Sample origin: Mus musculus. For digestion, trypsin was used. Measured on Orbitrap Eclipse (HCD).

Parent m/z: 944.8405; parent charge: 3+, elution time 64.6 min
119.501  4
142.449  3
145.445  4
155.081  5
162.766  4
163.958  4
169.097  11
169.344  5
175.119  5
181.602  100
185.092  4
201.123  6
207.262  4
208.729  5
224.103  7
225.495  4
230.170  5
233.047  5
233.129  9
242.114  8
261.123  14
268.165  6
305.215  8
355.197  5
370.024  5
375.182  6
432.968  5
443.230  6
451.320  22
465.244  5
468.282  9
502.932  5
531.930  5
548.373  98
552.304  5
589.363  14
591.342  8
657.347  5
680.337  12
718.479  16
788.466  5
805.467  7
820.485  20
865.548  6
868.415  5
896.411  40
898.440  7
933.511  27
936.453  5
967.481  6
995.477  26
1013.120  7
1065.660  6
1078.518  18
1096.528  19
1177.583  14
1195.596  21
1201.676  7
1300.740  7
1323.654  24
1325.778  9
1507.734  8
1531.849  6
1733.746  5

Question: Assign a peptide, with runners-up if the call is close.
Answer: [TMTpro]-C[Carbamidomethyl]TNSEVTVQPSPYLSFGLPK[TMTpro] (near certain, 99%)

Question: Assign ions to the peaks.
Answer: 185.09 is int. PS, 201.12 is int. VT, 233.13 is int. PY-CO, 261.12 is int. PY, 268.17 is int. GLP, 305.22 is cleaved tag, 451.32 is y1, 465.24 is b1, 468.28 is y6-NH3(2+), 548.37 is y2, 680.34 is b3, 718.48 is y4, 865.55 is y5, 868.42 is a5, 896.41 is b5, 967.48 is a6, 995.48 is b6, 1065.66 is y7, 1078.52 is b7-H2O, 1096.53 is b7, 1177.58 is b8-H2O, 1195.60 is b8, 1323.65 is b9, 1325.78 is y9, 1507.73 is b11

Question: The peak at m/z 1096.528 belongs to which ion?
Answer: mz=1096.528; ion=b7; description=the first 7 residues (CTNSEVT), charge 1+